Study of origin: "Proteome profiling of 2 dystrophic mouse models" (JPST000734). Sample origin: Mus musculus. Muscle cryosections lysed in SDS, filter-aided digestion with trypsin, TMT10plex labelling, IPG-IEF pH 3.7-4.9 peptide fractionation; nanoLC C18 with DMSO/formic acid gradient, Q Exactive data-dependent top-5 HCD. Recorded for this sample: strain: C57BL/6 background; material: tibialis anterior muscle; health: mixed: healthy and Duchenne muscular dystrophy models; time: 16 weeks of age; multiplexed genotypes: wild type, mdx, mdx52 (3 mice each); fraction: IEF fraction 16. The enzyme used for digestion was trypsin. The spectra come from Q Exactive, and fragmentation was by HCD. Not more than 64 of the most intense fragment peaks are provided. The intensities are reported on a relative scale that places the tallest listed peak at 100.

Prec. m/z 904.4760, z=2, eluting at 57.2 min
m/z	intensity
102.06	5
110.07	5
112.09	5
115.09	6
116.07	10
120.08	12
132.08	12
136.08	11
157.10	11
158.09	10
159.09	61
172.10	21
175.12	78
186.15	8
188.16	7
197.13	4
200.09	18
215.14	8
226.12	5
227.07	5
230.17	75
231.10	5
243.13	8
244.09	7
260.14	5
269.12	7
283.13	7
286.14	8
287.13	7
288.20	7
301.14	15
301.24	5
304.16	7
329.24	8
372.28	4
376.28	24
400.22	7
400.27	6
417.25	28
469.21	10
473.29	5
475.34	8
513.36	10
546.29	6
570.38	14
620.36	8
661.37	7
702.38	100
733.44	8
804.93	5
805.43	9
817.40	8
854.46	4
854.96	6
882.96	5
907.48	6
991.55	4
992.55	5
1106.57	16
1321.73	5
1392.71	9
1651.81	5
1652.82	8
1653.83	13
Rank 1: [TMT6plex]-VTWFK[Succinyl]DGVEIER [probable]
Mods: a TMT 6/10/11-plex tag on the N-terminus and succinylation on K5 | Chemical formula: C80[13C]4H127N18[15N]O25 | Bonds covered: 7 of 11 | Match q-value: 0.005 | Organism: Mus musculus
Assigned peaks: 102.06 = immonium E; 112.09 = immonium R-NH3; 120.08 = immonium F; 157.10 = internal-GV; 158.09 = y1-NH3+; 159.09 = immonium W; 175.12 = y1+; 215.14 = internal-EI-CO; 230.17 = intact tag; 243.13 = internal-EI; 286.14 = internal-GVE; 287.13 = y2-NH3+; 301.24 = a1+; 304.16 = y2+; 329.24 = b1+; 400.22 = y3-NH3+; 417.25 = y3+; 546.29 = y4+; 702.38 = y6+; 817.40 = y7+; 991.55 = b5+; 992.55 = b5+ isotope; 1106.57 = b6+